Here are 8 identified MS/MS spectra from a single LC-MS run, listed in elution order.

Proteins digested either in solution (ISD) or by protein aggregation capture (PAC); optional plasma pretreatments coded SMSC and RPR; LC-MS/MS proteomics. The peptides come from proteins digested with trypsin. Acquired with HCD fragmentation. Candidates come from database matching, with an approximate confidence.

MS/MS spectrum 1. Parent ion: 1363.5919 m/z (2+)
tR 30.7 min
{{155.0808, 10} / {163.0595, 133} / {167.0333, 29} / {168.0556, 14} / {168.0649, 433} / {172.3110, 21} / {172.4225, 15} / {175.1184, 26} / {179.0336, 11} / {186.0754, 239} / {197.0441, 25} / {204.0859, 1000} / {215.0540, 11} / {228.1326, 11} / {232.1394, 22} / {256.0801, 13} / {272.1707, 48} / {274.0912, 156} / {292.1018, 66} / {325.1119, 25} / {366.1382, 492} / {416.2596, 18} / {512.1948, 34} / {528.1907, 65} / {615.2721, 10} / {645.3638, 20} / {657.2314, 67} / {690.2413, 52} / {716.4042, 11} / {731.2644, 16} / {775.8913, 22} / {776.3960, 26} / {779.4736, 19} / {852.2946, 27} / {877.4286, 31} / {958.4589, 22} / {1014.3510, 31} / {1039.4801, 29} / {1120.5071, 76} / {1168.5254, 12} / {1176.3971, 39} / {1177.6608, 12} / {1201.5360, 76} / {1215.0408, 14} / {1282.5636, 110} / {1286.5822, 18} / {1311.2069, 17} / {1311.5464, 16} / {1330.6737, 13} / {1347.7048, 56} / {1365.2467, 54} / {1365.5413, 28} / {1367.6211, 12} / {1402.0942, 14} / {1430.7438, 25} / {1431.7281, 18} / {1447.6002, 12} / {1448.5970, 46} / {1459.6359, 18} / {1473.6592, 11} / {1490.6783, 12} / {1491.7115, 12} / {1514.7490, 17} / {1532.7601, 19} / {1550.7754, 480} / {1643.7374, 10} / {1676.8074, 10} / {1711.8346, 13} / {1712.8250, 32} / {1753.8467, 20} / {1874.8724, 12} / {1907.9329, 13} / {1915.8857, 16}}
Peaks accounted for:
mz,ion
175.12,y1
232.14,y2
416.26,y4
645.36,y6
716.40,y7
615.27,b6-NH3
168.06,HexNAc-2H2O
186.08,HexNAc-H2O
204.09,HexNAc
366.14,HexHexNAc
528.19,Hex2HexNAc
775.89,Y1(2+)
877.43,Y2(2+)
958.46,Y3(2+)
1039.48,Y4(2+)
1120.51,Y5(2+)
1347.70,Y0
1550.78,Y1
1753.85,Y2
1915.89,Y3
776.40,Y1(2+) 13C
Ranked matches: {"ALGFENATQALGR with an N-glycan of about 1378 Da, composition not settled": 0.90}

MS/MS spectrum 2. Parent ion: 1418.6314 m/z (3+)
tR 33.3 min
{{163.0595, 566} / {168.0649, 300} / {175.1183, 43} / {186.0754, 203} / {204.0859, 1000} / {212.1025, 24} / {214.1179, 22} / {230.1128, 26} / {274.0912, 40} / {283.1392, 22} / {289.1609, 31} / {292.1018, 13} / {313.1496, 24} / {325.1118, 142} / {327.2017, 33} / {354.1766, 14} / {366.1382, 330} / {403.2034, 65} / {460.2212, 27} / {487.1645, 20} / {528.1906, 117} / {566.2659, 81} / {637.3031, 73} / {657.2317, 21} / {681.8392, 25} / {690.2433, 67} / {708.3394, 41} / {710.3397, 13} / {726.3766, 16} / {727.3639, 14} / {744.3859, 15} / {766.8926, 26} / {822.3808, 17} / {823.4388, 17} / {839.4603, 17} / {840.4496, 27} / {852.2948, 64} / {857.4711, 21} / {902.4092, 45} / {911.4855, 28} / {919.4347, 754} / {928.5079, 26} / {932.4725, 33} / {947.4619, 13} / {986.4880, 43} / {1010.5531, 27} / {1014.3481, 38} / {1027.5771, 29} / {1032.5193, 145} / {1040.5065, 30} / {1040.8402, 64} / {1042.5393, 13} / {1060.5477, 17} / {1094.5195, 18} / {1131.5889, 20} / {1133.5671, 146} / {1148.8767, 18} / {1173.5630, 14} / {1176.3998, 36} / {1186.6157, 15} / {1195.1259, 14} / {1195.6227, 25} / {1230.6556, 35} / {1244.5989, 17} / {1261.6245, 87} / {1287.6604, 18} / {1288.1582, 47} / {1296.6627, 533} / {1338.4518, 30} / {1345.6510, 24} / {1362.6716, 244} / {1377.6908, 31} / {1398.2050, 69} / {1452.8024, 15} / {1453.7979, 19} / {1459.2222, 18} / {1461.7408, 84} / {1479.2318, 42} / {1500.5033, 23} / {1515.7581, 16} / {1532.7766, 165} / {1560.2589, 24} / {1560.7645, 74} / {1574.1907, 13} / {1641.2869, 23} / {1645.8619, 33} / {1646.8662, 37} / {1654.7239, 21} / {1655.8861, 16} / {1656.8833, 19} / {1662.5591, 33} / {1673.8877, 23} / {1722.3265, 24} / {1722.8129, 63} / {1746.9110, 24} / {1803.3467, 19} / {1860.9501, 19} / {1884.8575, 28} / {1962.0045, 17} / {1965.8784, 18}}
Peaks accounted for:
mz,ion
175.12,y1
289.16,y2
403.20,y3
566.27,y4
637.30,y5
708.34,y6
822.38,y7
919.43,y8
460.22,y8(2+)
1032.52,y9
1133.57,y10
1261.62,y11
1362.67,y12
681.84,y12(2+)
1461.74,y13
1532.78,y14
766.89,y14(2+)
1645.86,y15
823.44,y15(2+)
1746.91,y16
1860.95,y17
1962.00,y18
214.12,b2
327.20,b3
744.39,b7
857.47,b8
928.51,b9
1027.58,b10
902.41,y8-NH3
1244.60,y11-NH3
1345.65,y12-NH3
1515.76,y14-NH3
726.38,b7-H2O
727.36,b7-NH3
839.46,b8-H2O
840.45,b8-NH3
911.49,b9-NH3
1010.55,b10-NH3
1452.80,b14-H2O
1453.80,b14-NH3
168.06,HexNAc-2H2O
186.08,HexNAc-H2O
204.09,HexNAc
366.14,HexHexNAc
528.19,Hex2HexNAc
932.47,Y2(3+)
986.49,Y3(3+)
1040.51,Y4(3+)
1094.52,Y5(3+)
1195.13,Y0(2+)
1296.66,Y1(2+)
1398.21,Y2(2+)
1479.23,Y3(2+)
1560.26,Y4(2+)
1641.29,Y5(2+)
212.10,int. PN
230.11,int. TQ
283.14,int. PNA
354.18,int. PNAA
1040.84,Y4(3+) 13C
1195.62,Y0(2+) 13C
1560.76,Y4(2+) 13C
1646.87,y15 13C
Ranked matches: {"VNLTTNTIAVTQTLPNAAYNNR, glycosylated (about 1865 Da of glycan, composition uncertain)": 0.90}

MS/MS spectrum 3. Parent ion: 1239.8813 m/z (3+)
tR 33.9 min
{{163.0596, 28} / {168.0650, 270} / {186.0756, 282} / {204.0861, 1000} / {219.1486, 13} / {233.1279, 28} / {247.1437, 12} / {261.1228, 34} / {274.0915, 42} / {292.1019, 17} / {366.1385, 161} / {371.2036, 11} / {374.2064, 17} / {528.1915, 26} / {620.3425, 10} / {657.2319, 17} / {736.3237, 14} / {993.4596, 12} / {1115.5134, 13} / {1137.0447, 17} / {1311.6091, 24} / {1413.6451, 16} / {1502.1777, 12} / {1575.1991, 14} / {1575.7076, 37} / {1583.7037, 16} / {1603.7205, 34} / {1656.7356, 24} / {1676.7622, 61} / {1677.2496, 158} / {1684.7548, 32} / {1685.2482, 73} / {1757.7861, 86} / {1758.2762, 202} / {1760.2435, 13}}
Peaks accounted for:
mz,ion
371.20,y3
736.32,y6
993.46,y9
247.14,b2
620.34,b5
219.15,a2
168.07,HexNAc-2H2O
186.08,HexNAc-H2O
204.09,HexNAc
366.14,HexHexNAc
528.19,Hex2HexNAc
1137.04,Y0(2+)
1311.61,Y1+Fuc(2+)
1502.18,Y4(2+)
233.13,int. PY-CO
261.12,int. PY
374.21,int. PYI
Ranked matches: {"VFPYISVM[Oxidation]VNNGSLSYDHSK with an N-glycan of about 1445 Da, composition not settled": 0.90}

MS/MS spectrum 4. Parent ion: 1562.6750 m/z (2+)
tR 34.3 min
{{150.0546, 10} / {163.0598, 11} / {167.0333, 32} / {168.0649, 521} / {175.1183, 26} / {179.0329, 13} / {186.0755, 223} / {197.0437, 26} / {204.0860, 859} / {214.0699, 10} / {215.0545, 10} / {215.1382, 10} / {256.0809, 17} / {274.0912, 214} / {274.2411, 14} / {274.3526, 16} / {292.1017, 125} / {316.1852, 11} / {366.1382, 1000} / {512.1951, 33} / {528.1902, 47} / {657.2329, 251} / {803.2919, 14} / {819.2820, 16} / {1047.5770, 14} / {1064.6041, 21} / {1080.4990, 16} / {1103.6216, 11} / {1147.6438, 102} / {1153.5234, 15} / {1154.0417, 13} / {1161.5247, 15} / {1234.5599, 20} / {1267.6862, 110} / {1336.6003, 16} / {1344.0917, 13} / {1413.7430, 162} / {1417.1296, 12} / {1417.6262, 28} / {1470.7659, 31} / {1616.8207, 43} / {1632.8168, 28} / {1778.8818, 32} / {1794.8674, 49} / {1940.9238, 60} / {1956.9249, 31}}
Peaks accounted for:
mz,ion
175.12,y1
215.14,b2
316.19,b3
168.06,HexNAc-2H2O
186.08,HexNAc-H2O
204.09,HexNAc
274.09,NeuAc-H2O
292.10,NeuAc
366.14,HexHexNAc
512.20,HexHexNAcFuc
528.19,Hex2HexNAc
657.23,HexHexNAcNeuAc
1064.60,Y0
1267.69,Y1
1413.74,Y1+Fuc
1470.77,Y2
1616.82,Y2+Fuc
1632.82,Y3
1794.87,Y4
1956.92,Y5
Ranked matches: {"TLTLFN[Glycan:HexNAc4Hex5Fuc1NeuAc1]VTR": 0.90}
Theoretical neutral mass: 3123.3375 Da; Precursor error: -0.7 ppm; Matched intensity: 87%; Residues whose order the peaks leave open: T1-L2, L4-T8

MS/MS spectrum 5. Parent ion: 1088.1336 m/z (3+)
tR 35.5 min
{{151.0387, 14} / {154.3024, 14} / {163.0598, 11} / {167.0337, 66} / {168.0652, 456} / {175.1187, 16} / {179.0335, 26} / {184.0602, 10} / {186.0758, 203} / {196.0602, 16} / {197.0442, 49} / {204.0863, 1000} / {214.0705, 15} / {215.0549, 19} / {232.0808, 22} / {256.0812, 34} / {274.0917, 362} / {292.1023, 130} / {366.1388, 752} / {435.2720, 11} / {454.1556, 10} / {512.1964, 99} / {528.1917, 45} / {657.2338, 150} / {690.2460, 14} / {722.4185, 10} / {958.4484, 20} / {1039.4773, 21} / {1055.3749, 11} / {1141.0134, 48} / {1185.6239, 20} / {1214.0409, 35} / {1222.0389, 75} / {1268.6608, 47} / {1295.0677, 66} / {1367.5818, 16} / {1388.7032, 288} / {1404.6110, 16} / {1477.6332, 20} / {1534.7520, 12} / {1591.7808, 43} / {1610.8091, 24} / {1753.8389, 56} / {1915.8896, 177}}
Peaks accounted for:
mz,ion
175.12,y1
435.27,y3
722.42,y6
168.07,HexNAc-2H2O
186.08,HexNAc-H2O
204.09,HexNAc
366.14,HexHexNAc
512.20,HexHexNAcFuc
528.19,Hex2HexNAc
958.45,Y4(2+)
1039.48,Y5(2+)
1185.62,Y0
1388.70,Y1
1534.75,Y1+Fuc
1591.78,Y2
1753.84,Y3
1915.89,Y4
Ranked matches: {"SYNVTSVLFR with an N-glycan of about 2077 Da, composition not settled": 0.90}

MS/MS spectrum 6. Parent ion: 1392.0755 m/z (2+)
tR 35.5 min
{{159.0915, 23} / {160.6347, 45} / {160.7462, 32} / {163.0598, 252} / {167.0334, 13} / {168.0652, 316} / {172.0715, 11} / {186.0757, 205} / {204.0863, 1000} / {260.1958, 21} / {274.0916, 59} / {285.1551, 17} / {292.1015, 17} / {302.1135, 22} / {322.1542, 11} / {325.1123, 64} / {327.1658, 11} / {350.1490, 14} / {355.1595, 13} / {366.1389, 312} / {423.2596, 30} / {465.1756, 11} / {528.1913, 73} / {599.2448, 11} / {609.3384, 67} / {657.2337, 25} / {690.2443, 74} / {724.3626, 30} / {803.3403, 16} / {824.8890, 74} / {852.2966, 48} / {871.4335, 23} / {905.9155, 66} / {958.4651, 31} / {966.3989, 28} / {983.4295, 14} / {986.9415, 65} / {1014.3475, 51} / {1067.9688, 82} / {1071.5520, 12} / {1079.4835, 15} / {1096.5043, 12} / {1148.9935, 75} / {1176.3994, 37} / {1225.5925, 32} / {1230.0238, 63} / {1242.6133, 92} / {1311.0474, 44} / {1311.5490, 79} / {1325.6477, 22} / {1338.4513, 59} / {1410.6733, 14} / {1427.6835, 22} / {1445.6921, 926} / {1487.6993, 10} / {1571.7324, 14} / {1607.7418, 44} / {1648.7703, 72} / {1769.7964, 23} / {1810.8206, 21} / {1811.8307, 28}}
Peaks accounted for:
mz,ion
260.20,y2
423.26,y3
609.34,y4
724.36,y5
871.43,y6
958.47,y7
1071.55,y8
172.07,b2
285.16,b3
983.43,b8
1096.50,b9
355.16,b4-NH3
803.34,b7-NH3
966.40,b8-NH3
1079.48,b9-NH3
168.07,HexNAc-2H2O
186.08,HexNAc-H2O
204.09,HexNAc
366.14,HexHexNAc
528.19,Hex2HexNAc
824.89,Y2(2+)
905.92,Y3(2+)
986.94,Y4(2+)
1067.97,Y5(2+)
1242.61,Y0
1445.69,Y1
1648.77,Y2
1810.82,Y3
302.11,int. DW
322.15,int. WY-CO
350.15,int. WY
465.18,int. DWY
159.09,immonium W
1811.83,Y3 13C
Ranked matches: {"GNLSFDWYIK, glycosylated (about 1541 Da of glycan, composition uncertain)": 0.90}

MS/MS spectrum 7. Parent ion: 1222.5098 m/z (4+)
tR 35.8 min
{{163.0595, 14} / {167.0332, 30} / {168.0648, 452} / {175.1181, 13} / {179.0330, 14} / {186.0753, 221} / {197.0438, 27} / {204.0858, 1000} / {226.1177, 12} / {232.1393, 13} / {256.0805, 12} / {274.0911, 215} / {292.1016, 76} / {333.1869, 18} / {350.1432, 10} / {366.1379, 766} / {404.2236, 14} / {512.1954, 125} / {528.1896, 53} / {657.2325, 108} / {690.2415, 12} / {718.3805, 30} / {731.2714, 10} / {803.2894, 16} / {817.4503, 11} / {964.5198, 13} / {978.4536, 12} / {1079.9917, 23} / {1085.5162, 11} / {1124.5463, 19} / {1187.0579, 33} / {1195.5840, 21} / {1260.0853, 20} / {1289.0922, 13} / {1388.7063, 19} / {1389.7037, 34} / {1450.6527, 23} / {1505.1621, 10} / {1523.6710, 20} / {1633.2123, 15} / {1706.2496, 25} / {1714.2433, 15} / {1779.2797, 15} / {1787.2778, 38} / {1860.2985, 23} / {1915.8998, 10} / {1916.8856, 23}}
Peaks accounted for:
mz,ion
175.12,y1
232.14,y2
333.19,y3
404.22,y4
718.38,y7
817.45,y8
964.52,y9
1124.55,y10
1195.58,y11
978.45,y18(2+)
168.06,HexNAc-2H2O
186.08,HexNAc-H2O
204.09,HexNAc
274.09,NeuAc-H2O
292.10,NeuAc
366.14,HexHexNAc
512.20,HexHexNAcFuc
528.19,Hex2HexNAc
657.23,HexHexNAcNeuAc
1085.52,Y0(2+)
1187.06,Y1(2+)
1260.09,Y1+Fuc(2+)
1450.65,Y4(2+)
Ranked matches: {"ITPNNN[Glycan:HexNAc5Hex6Fuc1NeuAc2]GTYAC[Carbamidomethyl]FVSNLATGR at M+1": 0.90}
Theoretical neutral mass: 4884.9899 Da; Matched intensity: 88%; Residues whose order the peaks leave open: I1-T2, P3-Y9, S14-L16

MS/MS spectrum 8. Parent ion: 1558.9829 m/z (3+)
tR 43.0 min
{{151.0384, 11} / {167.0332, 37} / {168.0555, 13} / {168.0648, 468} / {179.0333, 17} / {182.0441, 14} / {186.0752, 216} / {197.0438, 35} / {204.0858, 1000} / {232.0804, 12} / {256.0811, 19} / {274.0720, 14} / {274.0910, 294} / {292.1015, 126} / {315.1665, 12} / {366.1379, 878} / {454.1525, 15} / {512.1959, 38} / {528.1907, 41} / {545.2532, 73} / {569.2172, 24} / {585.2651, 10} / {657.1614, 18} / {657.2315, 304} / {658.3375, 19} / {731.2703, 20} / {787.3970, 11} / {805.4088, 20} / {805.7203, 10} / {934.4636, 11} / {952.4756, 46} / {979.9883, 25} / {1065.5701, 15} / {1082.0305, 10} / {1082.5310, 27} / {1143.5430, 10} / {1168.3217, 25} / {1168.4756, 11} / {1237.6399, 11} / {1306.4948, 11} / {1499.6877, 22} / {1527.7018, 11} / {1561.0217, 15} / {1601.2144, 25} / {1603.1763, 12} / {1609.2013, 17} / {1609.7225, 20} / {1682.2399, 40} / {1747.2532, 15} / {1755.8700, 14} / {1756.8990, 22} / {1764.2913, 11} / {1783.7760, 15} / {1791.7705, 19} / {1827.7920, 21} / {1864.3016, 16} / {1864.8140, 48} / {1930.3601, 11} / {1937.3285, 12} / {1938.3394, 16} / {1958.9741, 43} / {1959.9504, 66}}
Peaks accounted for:
mz,ion
545.25,y5
658.34,y6
805.41,y7
952.48,y8
1065.57,y9
1237.64,y11
315.17,y3-H2O
787.40,b8-NH3
934.46,b9-NH3
168.06,HexNAc-2H2O
186.08,HexNAc-H2O
204.09,HexNAc
274.09,NeuAc-H2O
292.10,NeuAc
366.14,HexHexNAc
512.20,HexHexNAcFuc
528.19,Hex2HexNAc
657.23,HexHexNAcNeuAc
979.99,Y1(2+)
1755.87,Y0
1958.97,Y1
Ranked matches: {"YLGN[Glycan:HexNAc6Hex6Fuc1NeuAc2]ATAIFFLPDEGK": 0.90}
Theoretical neutral mass: 4673.9299 Da; Precursor error: -0.6 ppm; Matched intensity: 82%; Residues whose order the peaks leave open: Y1-A5, T6-A7, P12-K16